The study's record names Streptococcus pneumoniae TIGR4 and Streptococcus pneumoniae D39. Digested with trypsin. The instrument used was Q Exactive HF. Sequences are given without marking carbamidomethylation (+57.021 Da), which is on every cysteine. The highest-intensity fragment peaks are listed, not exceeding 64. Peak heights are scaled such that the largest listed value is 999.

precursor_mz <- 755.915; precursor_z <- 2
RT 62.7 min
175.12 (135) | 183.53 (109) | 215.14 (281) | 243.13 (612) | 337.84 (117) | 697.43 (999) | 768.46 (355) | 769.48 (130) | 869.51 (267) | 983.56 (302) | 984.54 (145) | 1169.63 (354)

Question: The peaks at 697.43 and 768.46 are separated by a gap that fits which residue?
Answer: It works out to 71.03, which fits alanine (A) (residue mass 71.04).

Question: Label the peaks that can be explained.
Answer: y1 at 175.12; y7 at 697.43; y8 at 768.46; y9 at 869.51; y10 at 983.56; y12 at 1169.63; b2 at 243.13; a2 at 215.14

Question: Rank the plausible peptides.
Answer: LEVGENTAPVAAALR
Confidence: 0.99